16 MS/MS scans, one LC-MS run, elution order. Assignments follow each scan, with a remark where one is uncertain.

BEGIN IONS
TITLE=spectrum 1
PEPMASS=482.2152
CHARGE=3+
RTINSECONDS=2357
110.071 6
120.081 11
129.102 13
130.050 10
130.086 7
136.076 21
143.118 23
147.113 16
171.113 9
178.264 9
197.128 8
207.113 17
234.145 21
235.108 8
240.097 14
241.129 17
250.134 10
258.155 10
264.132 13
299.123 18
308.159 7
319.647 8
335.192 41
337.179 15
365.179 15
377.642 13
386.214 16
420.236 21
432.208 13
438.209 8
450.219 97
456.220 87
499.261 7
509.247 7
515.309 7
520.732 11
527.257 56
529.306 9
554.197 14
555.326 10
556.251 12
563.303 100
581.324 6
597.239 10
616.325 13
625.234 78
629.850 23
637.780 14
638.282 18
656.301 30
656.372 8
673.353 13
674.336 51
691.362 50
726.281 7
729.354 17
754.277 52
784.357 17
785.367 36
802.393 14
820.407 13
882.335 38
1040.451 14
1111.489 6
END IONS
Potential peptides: {"TRS[Phospho]EAEQIDTSK": "98%"}
Fragment matches: 147.11 = y1, 234.15 = y2, 335.19 = y3, 450.22 = y4, 563.30 = y5, 691.36 = y6, 820.41 = y7, 258.16 = b2, 554.20 = b4, 625.23 = b5, 754.28 = b6, 377.64 = b6^2, 882.34 = b7, 129.10 = y1-18, 130.09 = y1-17, 432.21 = y4-18, 673.35 = y6-18, 674.34 = y6-17, 337.18 = y6-18^2, 802.39 = y7-18, 241.13 = b2-17, 456.22 = b4-98, 527.26 = b5-98, 264.13 = b5-98^2, 656.30 = b6-98, 784.36 = b7-98, 597.24 = a5, 726.28 = a6

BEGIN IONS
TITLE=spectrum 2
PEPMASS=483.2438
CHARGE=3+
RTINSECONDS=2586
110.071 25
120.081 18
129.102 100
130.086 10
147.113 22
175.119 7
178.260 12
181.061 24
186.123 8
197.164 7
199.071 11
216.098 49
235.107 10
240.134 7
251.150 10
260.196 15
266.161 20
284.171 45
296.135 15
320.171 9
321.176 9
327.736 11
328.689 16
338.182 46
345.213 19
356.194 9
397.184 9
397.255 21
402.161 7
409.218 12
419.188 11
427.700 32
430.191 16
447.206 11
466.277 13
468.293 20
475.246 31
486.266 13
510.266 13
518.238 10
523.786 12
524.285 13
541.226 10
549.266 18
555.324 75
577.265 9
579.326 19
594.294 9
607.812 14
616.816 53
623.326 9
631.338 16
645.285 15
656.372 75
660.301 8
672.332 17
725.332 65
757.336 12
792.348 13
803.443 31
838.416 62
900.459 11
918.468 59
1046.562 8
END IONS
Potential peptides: {"SQGEKN[Deamidated]FTSAHLK": "99%"}
Fragment matches: 147.11 = y1, 260.20 = y2, 397.26 = y3, 468.29 = y4, 555.32 = y5, 656.37 = y6, 328.69 = y6^2, 803.44 = y7, 918.47 = y8, 1046.56 = y9, 523.79 = y9^2, 616.82 = y11^2, 216.10 = b2, 402.16 = b4, 645.29 = b6, 792.35 = b7, 447.21 = b8^2, 129.10 = y1-18, 130.09 = y1-17, 900.46 = y8-18, 607.81 = y11-18^2, 672.33 = y12-17^2, 199.07 = b2-17, 251.15 = int HL, 296.14 = int SAH, 397.18 = int TSAH, 409.22 = int SAHL, 430.19 = int GEKN[Deamidated], 110.07 = imm H, 120.08 = imm F, 524.29 = y9^2 13C

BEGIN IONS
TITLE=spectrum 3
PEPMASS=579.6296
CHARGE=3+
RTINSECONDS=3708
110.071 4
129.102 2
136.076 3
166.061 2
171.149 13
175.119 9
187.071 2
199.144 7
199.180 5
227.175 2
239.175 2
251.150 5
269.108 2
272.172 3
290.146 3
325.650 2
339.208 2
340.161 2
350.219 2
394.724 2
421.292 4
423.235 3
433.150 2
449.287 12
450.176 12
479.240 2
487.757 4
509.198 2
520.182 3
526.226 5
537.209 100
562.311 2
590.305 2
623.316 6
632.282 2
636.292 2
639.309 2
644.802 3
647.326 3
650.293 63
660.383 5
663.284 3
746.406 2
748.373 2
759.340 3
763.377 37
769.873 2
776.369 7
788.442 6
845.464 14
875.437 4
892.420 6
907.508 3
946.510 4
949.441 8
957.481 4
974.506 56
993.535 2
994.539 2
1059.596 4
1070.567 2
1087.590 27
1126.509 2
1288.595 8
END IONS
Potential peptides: {"VVIHPNQGELISC[Carbamidomethyl]DR": "99%"}
Fragment matches: 175.12 = y1, 290.15 = y2, 450.18 = y3, 537.21 = y4, 269.11 = y4^2, 650.29 = y5, 325.65 = y5^2, 763.38 = y6, 892.42 = y7, 949.44 = y8, 1288.60 = y11, 644.80 = y11^2, 769.87 = y13^2, 199.14 = b2, 449.29 = b4, 660.38 = b6, 788.44 = b7, 394.72 = b7^2, 845.46 = b8, 423.24 = b8^2, 974.51 = b9, 487.76 = b9^2, 1087.59 = b10, 433.15 = y3-17, 520.18 = y4-17, 632.28 = y5-18, 636.29 = y11-17^2, 957.48 = b9-17, 479.24 = b9-17^2, 1070.57 = b10-17, 171.15 = a2, 421.29 = a4, 946.51 = a9, 1059.60 = a10, 187.07 = int GE, 199.18 = int LI-28, 227.18 = int LI, 251.15 = int IH, 340.16 = int PNQ, 350.22 = int VIH, 526.23 = int PNQGE, 639.31 = int PNQGEL, 110.07 = imm H

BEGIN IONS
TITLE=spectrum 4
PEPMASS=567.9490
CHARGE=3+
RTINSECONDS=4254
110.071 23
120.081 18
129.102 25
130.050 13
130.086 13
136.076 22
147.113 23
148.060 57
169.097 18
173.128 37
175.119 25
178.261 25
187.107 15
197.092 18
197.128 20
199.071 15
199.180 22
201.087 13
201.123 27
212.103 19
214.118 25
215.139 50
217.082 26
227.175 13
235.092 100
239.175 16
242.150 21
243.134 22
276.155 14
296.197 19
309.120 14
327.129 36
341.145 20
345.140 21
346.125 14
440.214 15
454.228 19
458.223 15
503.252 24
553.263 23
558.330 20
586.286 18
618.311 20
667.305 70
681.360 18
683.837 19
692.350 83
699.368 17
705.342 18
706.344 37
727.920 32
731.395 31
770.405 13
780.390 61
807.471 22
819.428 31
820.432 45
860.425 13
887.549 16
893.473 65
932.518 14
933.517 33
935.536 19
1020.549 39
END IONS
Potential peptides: {"HLDYLLSPTSGPASDK at M+1": "35%"}
Fragment matches: 147.11 = y1, 129.10 = y1-18, 130.09 = y1-17, 110.07 = imm H, 136.08 = imm Y

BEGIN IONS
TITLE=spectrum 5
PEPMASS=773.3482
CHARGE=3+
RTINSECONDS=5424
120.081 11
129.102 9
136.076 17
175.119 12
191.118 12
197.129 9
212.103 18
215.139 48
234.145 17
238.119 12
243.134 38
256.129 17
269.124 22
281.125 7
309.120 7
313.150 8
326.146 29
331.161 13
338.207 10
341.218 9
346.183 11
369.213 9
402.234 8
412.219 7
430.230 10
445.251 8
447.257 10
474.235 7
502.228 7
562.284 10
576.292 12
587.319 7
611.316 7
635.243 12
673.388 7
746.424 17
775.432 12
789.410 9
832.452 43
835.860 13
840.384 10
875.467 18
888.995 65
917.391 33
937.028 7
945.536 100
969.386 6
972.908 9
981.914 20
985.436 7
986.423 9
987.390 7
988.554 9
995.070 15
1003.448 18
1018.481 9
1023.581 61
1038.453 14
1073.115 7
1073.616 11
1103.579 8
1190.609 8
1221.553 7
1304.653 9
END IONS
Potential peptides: {"ELLEYSDDIAENDNLDNVSK plus a sodium ion in place of a proton (+21.982 Da), site not determined": "90%"}
Fragment matches: 234.15 = y2, 447.26 = y4, 562.28 = y5, 789.41 = y7, 1018.48 = y9, 835.86 = y15^2, 917.39 = y16^2, 981.91 = y17^2, 1038.45 = y18^2, 243.13 = b2, 987.39 = b8, 129.10 = y1-18, 430.23 = y4-17, 972.91 = y17-18^2, 338.21 = b3-18, 969.39 = b8-18, 215.14 = a2, 136.08 = imm Y

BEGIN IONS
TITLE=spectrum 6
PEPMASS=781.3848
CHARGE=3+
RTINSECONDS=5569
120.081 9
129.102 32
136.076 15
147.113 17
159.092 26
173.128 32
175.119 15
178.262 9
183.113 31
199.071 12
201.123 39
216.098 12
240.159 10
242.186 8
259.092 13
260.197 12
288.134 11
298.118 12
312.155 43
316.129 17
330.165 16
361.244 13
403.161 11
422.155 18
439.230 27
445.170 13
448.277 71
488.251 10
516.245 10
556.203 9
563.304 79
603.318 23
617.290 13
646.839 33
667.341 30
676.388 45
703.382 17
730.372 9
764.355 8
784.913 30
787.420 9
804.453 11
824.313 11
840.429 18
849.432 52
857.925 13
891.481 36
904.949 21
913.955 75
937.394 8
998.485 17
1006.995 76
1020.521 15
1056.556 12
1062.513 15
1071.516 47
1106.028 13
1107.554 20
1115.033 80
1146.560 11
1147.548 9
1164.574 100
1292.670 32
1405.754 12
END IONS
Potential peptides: {"LSEWEEYLKGSESQLN[Deamidated]STLK": "99%"}
Fragment matches: 147.11 = y1, 260.20 = y2, 361.24 = y3, 448.28 = y4, 563.30 = y5, 676.39 = y6, 804.45 = y7, 891.48 = y8, 1020.52 = y9, 1107.55 = y10, 1164.57 = y11, 1292.67 = y12, 646.84 = y12^2, 1405.75 = y13, 703.38 = y13^2, 784.91 = y14^2, 849.43 = y15^2, 913.96 = y16^2, 1007.00 = y17^2, 1071.52 = y18^2, 1115.03 = y19^2, 201.12 = b2, 330.17 = b3, 516.25 = b4, 937.39 = b7, 129.10 = y1-18, 242.19 = y2-18, 787.42 = y7-17, 1146.56 = y11-18, 1147.55 = y11-17, 840.43 = y15-18^2, 904.95 = y16-18^2, 998.49 = y17-17^2, 1062.51 = y18-18^2, 1106.03 = y19-18^2, 183.11 = b2-18, 312.16 = b3-18, 173.13 = a2, 488.25 = a4, 216.10 = int SQ, 259.09 = int EE, 288.13 = int EW-28, 298.12 = int EW-18, 316.13 = int EW, 403.16 = int SEW, 422.16 = int EEY, 445.17 = int EWE, 136.08 = imm Y, 159.09 = imm W

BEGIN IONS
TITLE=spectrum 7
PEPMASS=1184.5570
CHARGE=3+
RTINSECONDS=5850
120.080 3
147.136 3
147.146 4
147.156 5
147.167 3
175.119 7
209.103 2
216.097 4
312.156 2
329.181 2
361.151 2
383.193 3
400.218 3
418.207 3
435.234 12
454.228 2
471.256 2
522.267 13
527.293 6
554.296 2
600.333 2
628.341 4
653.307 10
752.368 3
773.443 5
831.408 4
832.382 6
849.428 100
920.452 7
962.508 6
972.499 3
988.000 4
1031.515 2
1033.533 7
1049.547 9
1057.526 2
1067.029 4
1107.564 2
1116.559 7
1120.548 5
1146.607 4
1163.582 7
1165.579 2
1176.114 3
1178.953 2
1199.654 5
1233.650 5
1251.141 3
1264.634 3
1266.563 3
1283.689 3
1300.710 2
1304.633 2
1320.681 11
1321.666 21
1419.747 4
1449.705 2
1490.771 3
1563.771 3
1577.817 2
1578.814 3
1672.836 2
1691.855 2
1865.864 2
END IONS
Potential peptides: {"QSLAATNYSSNFSSLNSNTNQGTNSIPVMSPYR at M+1": "98%"}
Fragment matches: 175.12 = y1, 435.23 = y3, 522.27 = y4, 653.31 = y5, 752.37 = y6, 849.43 = y7, 962.51 = y8, 1049.55 = y9, 1163.58 = y10, 1264.63 = y11, 1321.67 = y12, 1449.71 = y13, 1563.77 = y14, 1865.86 = y17, 216.10 = b2, 329.18 = b3, 400.22 = b4, 471.26 = b5, 418.21 = y3-17, 1304.63 = y12-17, 312.16 = b3-17, 383.19 = b4-17, 454.23 = b5-17, 554.30 = b6-18, 831.41 = b8-18, 832.38 = b8-17, 1266.56 = b12-18, 120.08 = imm F

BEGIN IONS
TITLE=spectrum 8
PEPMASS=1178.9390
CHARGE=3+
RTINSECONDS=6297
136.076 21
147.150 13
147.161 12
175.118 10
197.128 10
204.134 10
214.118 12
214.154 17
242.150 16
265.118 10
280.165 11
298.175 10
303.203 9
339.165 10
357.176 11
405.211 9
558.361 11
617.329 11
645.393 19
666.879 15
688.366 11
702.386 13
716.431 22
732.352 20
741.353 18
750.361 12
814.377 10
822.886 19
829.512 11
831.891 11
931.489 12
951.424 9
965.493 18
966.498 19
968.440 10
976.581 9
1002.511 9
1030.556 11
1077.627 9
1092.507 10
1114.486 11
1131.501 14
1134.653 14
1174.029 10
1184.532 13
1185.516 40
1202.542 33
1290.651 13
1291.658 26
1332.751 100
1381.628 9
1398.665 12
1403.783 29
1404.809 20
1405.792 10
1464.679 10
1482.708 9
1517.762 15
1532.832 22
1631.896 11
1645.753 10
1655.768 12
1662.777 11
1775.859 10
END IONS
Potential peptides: {"QITDTTNGHYAPVTYIQVEAPTGTFIASGVVVGK": "98%"}
Fragment matches: 204.13 = y2, 303.20 = y3, 558.36 = y6, 645.39 = y7, 716.43 = y8, 829.51 = y9, 976.58 = y10, 1077.63 = y11, 1134.65 = y12, 1332.75 = y14, 666.88 = y14^2, 1403.78 = y15, 1532.83 = y16, 1631.90 = y17, 242.15 = b2, 968.44 = b9, 1131.50 = b10, 1202.54 = b11, 1398.67 = b13, 750.36 = b14^2, 1662.78 = b15, 831.89 = b15^2, 1775.86 = b16, 951.42 = b9-17, 1114.49 = b10-17, 1184.53 = b11-18, 1185.52 = b11-17, 1381.63 = b13-17, 741.35 = b14-18^2, 1645.75 = b15-17, 822.89 = b15-18^2, 214.15 = a2, 197.13 = int PV, 265.12 = int TY, 280.17 = int PVT-18, 298.18 = int PVT, 339.17 = int QVE-18, 357.18 = int QVE, 405.21 = int YIQ, 617.33 = int PTGTFI, 702.39 = int PVTYIQ, 136.08 = imm Y

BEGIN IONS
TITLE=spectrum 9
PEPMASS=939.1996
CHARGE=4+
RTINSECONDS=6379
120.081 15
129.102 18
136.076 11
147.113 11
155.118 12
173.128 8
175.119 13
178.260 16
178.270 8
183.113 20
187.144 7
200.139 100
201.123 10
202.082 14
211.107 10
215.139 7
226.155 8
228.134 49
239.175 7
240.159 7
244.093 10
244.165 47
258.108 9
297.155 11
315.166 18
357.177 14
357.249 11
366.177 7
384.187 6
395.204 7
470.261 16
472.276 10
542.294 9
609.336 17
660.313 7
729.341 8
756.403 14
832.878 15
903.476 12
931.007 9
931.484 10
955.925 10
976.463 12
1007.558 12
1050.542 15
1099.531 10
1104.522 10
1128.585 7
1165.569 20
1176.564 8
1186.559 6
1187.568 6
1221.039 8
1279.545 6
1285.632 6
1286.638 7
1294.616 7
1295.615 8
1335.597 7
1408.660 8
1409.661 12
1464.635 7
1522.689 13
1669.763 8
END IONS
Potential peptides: {"NLSNLSLNEIKENEEVQEFNNEDFFFHDIPK at M+1": "98%"}
Fragment matches: 147.11 = y1, 244.17 = y2, 357.25 = y3, 472.28 = y4, 609.34 = y5, 756.40 = y6, 903.48 = y7, 1050.54 = y8, 1165.57 = y9, 1294.62 = y10, 1408.66 = y11, 1522.69 = y12, 1669.76 = y13, 228.13 = b2, 315.17 = b3, 542.29 = b5, 129.10 = y1-18, 226.16 = y2-18, 211.11 = b2-17, 297.16 = b3-18, 200.14 = a2, 173.13 = int LS-28, 183.11 = int LS-18, 201.12 = int LS, 202.08 = int SN, 244.09 = int NE, 258.11 = int QE, 357.18 = int LNE, 366.18 = int HDI, 470.26 = int LNEI, 120.08 = imm F, 1295.62 = y10 13C, 1409.66 = y11 13C

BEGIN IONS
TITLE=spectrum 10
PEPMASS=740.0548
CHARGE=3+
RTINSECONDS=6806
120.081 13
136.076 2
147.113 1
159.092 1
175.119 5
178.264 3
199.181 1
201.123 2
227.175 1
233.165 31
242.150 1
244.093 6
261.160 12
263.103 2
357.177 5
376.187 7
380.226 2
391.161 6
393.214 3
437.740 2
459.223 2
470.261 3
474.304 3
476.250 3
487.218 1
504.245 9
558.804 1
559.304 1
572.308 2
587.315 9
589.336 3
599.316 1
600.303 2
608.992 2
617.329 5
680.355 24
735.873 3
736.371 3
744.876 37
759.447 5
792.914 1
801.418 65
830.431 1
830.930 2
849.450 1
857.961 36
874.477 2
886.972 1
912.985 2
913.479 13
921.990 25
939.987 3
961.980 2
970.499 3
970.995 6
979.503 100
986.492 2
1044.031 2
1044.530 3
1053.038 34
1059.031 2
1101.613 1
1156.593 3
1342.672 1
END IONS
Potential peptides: {"IFDQLIEWGLEDRELSVR": "99%"}
Fragment matches: 175.12 = y1, 474.30 = y4, 759.45 = y6, 380.23 = y6^2, 874.48 = y7, 437.74 = y7^2, 558.80 = y9^2, 587.32 = y10^2, 680.36 = y11^2, 744.88 = y12^2, 801.42 = y13^2, 857.96 = y14^2, 921.99 = y15^2, 979.50 = y16^2, 1053.04 = y17^2, 261.16 = b2, 376.19 = b3, 504.25 = b4, 617.33 = b5, 986.49 = y8-17, 1156.59 = y10-17, 1342.67 = y11-17, 735.87 = y12-18^2, 849.45 = y14-17^2, 912.99 = y15-18^2, 913.48 = y15-17^2, 970.50 = y16-18^2, 971.00 = y16-17^2, 1044.03 = y17-18^2, 1044.53 = y17-17^2, 487.22 = b4-17, 599.32 = b5-18, 600.30 = b5-17, 233.17 = a2, 476.25 = a4, 589.34 = a5, 199.18 = int LI-28, 201.12 = int LS, 227.18 = int LI, 242.15 = int QL, 244.09 = int DQ, 263.10 = int FD, 357.18 = int DQL, 391.16 = int FDQ, 470.26 = int DQLI, 120.08 = imm F, 159.09 = imm W, 559.30 = y9^2 13C, 736.37 = y12-18^2 13C

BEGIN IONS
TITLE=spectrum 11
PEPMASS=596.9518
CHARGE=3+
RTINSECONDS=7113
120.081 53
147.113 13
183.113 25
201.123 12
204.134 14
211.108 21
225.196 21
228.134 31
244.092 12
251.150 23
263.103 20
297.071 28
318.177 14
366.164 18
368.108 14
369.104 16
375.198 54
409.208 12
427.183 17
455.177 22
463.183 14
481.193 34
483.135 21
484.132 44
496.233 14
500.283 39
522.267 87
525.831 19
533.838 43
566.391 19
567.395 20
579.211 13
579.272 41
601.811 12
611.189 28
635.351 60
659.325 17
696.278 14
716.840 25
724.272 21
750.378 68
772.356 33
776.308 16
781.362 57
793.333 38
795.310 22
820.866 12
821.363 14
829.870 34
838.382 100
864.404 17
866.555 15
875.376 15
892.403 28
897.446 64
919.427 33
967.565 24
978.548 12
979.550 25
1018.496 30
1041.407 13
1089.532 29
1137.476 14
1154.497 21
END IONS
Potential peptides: none found

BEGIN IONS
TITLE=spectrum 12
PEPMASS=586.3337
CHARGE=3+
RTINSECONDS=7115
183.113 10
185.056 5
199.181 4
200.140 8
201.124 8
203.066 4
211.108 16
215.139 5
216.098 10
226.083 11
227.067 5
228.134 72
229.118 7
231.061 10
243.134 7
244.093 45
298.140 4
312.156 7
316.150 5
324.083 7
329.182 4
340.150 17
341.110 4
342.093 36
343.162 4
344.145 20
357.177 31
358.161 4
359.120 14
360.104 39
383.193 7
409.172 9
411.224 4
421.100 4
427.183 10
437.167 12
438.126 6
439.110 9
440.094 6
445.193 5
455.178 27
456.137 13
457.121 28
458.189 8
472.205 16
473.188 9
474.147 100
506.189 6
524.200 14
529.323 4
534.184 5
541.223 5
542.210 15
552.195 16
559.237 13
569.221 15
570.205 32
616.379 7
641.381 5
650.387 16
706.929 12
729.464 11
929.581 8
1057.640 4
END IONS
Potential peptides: {"DDLIEIQSILAELRK at M+1": "85%"}
Fragment matches: 616.38 = y5, 729.46 = y6, 929.58 = y8, 1057.64 = y9, 529.32 = y9^2, 650.39 = y11^2, 706.93 = y12^2, 231.06 = b2, 344.15 = b3, 200.14 = y3-17^2, 641.38 = y11-18^2, 203.07 = a2, 316.15 = a3

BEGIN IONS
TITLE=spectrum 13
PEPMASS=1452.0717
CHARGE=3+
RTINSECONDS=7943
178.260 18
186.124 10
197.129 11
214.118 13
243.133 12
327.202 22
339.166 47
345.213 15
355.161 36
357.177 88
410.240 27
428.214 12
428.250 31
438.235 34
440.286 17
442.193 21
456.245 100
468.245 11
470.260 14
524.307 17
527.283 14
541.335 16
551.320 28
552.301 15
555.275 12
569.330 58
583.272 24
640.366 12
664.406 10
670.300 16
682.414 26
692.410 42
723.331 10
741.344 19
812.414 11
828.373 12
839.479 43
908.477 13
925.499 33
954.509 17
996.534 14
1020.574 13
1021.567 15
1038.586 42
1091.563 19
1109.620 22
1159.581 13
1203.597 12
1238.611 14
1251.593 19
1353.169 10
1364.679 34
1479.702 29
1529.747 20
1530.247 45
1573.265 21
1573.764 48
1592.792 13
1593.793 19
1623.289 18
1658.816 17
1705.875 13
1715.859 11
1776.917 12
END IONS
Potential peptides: {"ELNVIIDQLAVSPEQIDASPDSLEALIDLC[Carbamidomethyl]HDFPHLTPK at M+1": "55%", "ELNVIIDQLAVSPEQ[Deamidated]IDASPDSLEALIDLC[Carbamidomethyl]HDFPHLTPK": "25%"}
The extra dalton could be deamidation or an isotope peak.
Fragment matches for the first candidate: 345.21 = y3, 692.41 = y6, 839.48 = y7, 954.51 = y8, 1091.56 = y9, 1251.59 = y10, 1364.68 = y11, 1479.70 = y12, 1592.79 = y13, 1705.88 = y14, 1776.92 = y15, 1159.58 = y20^2, 1238.61 = y22^2, 1529.75 = y27^2, 1573.27 = y28^2, 243.13 = b2, 357.18 = b3, 456.25 = b4, 569.33 = b5, 682.41 = b6, 925.50 = b8, 1038.59 = b9, 1109.62 = b10, 327.20 = y3-18, 440.29 = y4-18, 339.17 = b3-18, 438.24 = b4-18, 551.32 = b5-18, 552.30 = b5-17, 664.41 = b6-18, 908.48 = b8-17, 1020.57 = b9-18, 1021.57 = b9-17, 428.25 = a4, 541.34 = a5, 186.12 = int NV-28, 214.12 = int NV, 355.16 = int PEQ, 428.21 = int DQLA, 442.19 = int SPEQ, 468.25 = int PEQI, 470.26 = int IIDQ, 583.27 = int PEQID, 1530.25 = y27^2 13C, 1573.76 = y28^2 13C, 1593.79 = y13 13C

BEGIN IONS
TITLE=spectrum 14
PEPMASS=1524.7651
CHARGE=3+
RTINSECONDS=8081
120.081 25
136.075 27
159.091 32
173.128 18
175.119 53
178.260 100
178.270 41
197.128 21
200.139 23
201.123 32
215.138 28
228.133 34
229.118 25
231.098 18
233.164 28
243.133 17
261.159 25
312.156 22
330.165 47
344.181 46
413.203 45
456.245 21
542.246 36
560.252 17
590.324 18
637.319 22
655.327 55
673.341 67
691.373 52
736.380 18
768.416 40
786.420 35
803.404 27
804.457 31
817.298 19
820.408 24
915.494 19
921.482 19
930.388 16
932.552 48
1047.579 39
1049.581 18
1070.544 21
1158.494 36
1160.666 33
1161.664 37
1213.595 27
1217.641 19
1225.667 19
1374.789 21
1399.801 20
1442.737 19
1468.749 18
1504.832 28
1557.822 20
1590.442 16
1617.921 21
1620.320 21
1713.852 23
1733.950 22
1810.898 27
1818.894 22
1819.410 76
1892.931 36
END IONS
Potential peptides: {"IDTLTELFPDWTSDDLIDIVQEYDDLETIIDKITSGAVTR at M+3": "70%", "IDTLTELFPDWTSDDLIDIVQ[Deamidated]EYDDLETIIDKITSGAVTR at M+2": "20%"}
The extra dalton could be deamidation or an isotope peak.
Fragment matches for the first candidate: 175.12 = y1, 590.32 = y6, 691.37 = y7, 804.46 = y8, 932.55 = y9, 1047.58 = y10, 1160.67 = y11, 1374.79 = y13, 1818.89 = y32^2, 229.12 = b2, 330.17 = b3, 673.34 = b6, 786.42 = b7, 312.16 = b3-18, 655.33 = b6-18, 768.42 = b7-18, 201.12 = a2, 228.13 = int GAV, 344.18 = int LTE, 456.25 = int DIVQ, 120.08 = imm F, 136.08 = imm Y, 159.09 = imm W, 1161.66 = y11 13C, 1819.41 = y32^2 13C

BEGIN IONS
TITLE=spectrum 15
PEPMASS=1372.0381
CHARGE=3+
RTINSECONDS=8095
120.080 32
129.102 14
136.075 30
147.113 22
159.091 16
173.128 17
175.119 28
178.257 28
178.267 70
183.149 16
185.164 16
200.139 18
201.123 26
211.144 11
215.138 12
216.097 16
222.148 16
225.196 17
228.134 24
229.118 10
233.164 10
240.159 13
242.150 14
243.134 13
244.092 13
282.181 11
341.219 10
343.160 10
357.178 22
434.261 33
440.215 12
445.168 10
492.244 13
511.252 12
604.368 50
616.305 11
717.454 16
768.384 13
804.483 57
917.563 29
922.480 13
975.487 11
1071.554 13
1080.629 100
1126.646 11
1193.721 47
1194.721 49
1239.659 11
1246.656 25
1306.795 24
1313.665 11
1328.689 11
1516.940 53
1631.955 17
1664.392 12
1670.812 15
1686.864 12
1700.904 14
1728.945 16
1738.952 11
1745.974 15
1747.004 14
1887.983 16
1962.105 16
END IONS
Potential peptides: {"WSVLNDLFLSDFYSMYGISQNDPLLIYLSLGISSLK at M+2": "75%", "WSVLNDLFLSDFYSMYGISQN[Deamidated]DPLLIYLSLGISSLK at M+1": "10%"}
The extra dalton could be deamidation or an isotope peak.
Fragment matches for the first candidate: 147.11 = y1, 434.26 = y4, 604.37 = y6, 717.45 = y7, 804.48 = y8, 917.56 = y9, 1080.63 = y10, 1193.72 = y11, 1306.80 = y12, 1516.94 = y14, 1631.96 = y15, 1745.97 = y16, 975.49 = b8, 129.10 = y1-18, 1728.95 = y16-17, 1071.55 = b9-17, 173.13 = int LS-28, 183.15 = int PL-28, 200.14 = int LN-28, 201.12 = int LS, 211.14 = int PL, 216.10 = int SQ, 228.13 = int LN, 229.12 = int DL, 343.16 = int LND, 440.22 = int NDPL, 445.17 = int SQND, 120.08 = imm F, 136.08 = imm Y, 159.09 = imm W, 1194.72 = y11 13C

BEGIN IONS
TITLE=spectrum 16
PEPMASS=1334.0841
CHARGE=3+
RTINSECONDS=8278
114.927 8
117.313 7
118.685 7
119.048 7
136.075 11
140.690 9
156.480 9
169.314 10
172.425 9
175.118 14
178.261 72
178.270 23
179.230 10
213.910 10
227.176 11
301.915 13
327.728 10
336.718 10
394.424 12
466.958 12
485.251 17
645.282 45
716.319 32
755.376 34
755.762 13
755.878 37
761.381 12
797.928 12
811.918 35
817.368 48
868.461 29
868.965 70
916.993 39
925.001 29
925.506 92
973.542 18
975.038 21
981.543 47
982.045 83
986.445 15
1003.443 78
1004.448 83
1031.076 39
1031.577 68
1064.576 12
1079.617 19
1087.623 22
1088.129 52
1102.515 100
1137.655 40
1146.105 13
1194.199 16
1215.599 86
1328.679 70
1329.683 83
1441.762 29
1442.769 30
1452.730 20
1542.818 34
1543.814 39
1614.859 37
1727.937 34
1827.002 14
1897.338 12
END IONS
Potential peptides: {"AAGGQGHFTEVLNGIGIILLVLVIATLLLVWTAC[Carbamidomethyl]FYR at M+1": "99%"}
Fragment matches: 175.12 = y1, 485.25 = y3, 645.28 = y4, 716.32 = y5, 817.37 = y6, 1003.44 = y7, 1102.52 = y8, 1215.60 = y9, 1328.68 = y10, 1441.76 = y11, 1542.82 = y12, 1452.73 = b15, 755.38 = b16^2, 811.92 = b17^2, 868.46 = b18^2, 925.00 = b19^2, 981.54 = b20^2, 1031.08 = b21^2, 1087.62 = b22^2, 227.18 = int II, 136.08 = imm Y, 755.88 = b16^2 13C, 868.97 = b18^2 13C, 925.51 = b19^2 13C, 982.05 = b20^2 13C, 1004.45 = y7 13C, 1031.58 = b21^2 13C, 1088.13 = b22^2 13C, 1329.68 = y10 13C, 1442.77 = y11 13C, 1543.81 = y12 13C

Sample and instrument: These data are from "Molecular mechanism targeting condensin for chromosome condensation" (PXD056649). Taxonomy: Saccharomyces cerevisiae. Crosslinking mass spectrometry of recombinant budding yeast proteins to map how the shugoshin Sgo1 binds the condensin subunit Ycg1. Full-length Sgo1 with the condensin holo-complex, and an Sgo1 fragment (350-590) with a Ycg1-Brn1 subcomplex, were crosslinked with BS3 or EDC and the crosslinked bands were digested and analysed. Purified proteins crosslinked with BS3 (or EDC/NHS), resolved by SDS-PAGE, bands reduced, alkylated, digested with GluC plus trypsin or trypsin only; EASY-Spray 50 cm C18 nanoLC, Orbitrap Fusion Lumos, high/high MS and MS2 in Orbitrap. The sample: material: recombinant full-length Sgo1 with condensin holo-complex; treatment: BS3 crosslinking; extract: gel band, GluC then trypsin digest. enzyme=trypsin. Data were collected on Orbitrap Fusion Lumos.